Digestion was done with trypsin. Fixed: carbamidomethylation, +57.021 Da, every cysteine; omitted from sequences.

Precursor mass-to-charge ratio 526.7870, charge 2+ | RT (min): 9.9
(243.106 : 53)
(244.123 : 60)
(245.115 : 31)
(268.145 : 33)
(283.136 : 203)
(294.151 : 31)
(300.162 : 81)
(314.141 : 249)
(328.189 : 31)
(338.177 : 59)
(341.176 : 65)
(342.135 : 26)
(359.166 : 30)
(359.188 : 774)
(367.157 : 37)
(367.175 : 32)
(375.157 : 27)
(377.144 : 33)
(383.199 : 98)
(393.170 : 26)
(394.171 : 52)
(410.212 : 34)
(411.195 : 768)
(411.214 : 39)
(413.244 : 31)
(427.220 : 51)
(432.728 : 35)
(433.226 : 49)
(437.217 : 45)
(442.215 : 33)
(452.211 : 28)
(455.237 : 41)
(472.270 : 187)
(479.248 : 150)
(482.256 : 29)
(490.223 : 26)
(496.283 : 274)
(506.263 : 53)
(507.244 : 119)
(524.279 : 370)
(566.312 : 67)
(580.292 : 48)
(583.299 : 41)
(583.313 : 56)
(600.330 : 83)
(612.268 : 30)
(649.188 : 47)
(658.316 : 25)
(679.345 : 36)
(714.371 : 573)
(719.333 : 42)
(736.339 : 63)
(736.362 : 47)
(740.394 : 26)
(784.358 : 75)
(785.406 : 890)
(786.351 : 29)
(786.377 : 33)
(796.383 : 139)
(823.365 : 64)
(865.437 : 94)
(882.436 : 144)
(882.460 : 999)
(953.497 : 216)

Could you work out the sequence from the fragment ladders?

Precursor m/z = 526.7870, charge = 2+, neutral mass = 1051.559 Da.

y ladder from the C-terminus, baseline water + proton = 19.018:
y? 359.188: +340.170 = a gap that this step does not resolve
y? 472.270: +113.082 = L/I
y? 600.330: +128.060 = Q
y? 714.371: +114.041 = N
y? 785.406: +71.035 = A
y? 882.460: +97.054 = P
y? 953.497: +71.037 = A
Spacing between the final y ion and MH+: 99.07 = V

These steps get as far as VAPANQL[340.170 Da], leaving the gaps open. Mass does not tell L from I, so L stands for either.

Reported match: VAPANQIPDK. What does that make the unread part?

The gap of 340.170 is PDK, calculated 340.175.
Calculated mass 1051.566 Da; observed 1051.559 Da.

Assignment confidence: 99%
Assignments:
* 359.188 = y3
* 472.270 = y4
* 600.330 = y5
* 714.371 = y6
* 785.406 = y7
* 882.460 = y8
* 953.497 = y9
* 341.176 = y3-H2O
* 583.299 = y5-NH3
* 865.437 = y8-NH3
* 432.728 = y8-H2O^2
* 243.106 = int. NQ
* 283.136 = int. PAN
* 314.141 = int. ANQ
* 411.195 = int. PANQ
* 524.279 = int. PANQI